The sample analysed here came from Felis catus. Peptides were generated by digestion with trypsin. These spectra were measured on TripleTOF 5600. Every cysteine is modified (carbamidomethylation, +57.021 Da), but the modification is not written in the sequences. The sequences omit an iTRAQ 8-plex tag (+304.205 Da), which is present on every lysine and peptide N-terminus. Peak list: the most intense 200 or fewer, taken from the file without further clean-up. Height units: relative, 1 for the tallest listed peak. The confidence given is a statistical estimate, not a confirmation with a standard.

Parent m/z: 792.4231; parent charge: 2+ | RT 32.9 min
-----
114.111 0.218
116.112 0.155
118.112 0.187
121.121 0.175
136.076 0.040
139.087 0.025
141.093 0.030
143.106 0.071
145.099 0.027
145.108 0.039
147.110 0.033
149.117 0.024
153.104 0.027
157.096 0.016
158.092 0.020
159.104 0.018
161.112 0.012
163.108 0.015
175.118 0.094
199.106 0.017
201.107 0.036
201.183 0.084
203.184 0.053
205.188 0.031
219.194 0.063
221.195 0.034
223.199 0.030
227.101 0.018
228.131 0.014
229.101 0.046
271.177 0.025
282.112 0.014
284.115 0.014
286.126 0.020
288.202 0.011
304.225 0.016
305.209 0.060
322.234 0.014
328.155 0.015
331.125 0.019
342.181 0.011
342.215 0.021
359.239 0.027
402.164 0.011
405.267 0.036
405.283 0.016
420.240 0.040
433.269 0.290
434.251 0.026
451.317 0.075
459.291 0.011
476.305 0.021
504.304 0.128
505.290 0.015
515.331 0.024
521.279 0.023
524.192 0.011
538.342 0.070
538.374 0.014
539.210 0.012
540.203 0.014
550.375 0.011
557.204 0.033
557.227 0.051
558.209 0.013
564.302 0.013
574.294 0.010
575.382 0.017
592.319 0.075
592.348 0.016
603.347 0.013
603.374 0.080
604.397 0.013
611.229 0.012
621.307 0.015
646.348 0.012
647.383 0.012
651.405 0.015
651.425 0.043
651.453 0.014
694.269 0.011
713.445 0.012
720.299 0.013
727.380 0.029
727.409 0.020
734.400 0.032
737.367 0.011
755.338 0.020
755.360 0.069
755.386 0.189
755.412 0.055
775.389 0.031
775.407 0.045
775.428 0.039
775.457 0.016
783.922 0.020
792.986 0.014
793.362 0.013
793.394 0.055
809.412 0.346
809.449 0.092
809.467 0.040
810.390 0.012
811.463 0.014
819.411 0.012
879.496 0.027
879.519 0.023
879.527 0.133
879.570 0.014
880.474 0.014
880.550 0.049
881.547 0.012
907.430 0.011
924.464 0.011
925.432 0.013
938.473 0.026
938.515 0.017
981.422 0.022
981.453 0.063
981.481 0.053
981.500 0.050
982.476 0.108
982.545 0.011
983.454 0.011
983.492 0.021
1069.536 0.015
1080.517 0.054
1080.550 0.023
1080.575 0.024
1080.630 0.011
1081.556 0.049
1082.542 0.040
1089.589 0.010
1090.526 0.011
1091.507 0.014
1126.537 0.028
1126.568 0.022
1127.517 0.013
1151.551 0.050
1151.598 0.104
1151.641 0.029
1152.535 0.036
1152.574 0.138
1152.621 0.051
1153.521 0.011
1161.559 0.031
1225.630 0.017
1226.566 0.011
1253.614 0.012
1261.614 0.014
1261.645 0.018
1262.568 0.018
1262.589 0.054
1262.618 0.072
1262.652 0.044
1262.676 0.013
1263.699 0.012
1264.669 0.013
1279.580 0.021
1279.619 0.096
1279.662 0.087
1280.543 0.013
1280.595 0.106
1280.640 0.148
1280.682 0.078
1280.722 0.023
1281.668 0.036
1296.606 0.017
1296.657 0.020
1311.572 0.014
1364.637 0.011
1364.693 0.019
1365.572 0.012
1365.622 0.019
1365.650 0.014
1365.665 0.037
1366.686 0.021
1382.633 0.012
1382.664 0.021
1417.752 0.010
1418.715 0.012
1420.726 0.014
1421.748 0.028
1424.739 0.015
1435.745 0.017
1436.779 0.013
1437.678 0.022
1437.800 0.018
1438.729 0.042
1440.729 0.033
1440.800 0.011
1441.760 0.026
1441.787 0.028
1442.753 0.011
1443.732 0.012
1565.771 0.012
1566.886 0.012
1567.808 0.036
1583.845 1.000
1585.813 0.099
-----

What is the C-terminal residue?
Arginine, i.e. R.

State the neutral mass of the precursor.
1582.832 Da; that is (m/z − 1.00728) times 2.

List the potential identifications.
* QAVGDYMGVALR (prob. 0.99)

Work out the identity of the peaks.
y1	175.118
y2	288.202
y3	359.239
y5	515.331
y7	809.449
y8	924.464
y9	981.481
y10	1080.550
y11	1151.598
b1	433.269
b2	504.304
b3	603.374
b5	775.428
b6	938.473
b7	1069.536
b8	1126.537
b9	1225.630
b10	1296.657
y1-NH3	158.092
y2-NH3	271.177
y3-NH3	342.215
y8-NH3	907.430
b10-NH3	1279.619
a1	405.283
a2	476.305
a3	575.382
precursor-NH3^2+	783.922
precursor	1583.845
Y immonium	136.076
reporter	114.111
reporter	116.112
reporter	118.112
reporter	121.121

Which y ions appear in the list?
y1, y2, y3, y5, y7, y8, y9, y10 and y11.

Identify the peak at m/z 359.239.
The peak at m/z 359.239 is the ion y3, which here means the last 3 residues (ALR), charge 1+.

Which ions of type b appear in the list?
b1, b2, b3, b5, b6, b7, b8, b9 and b10.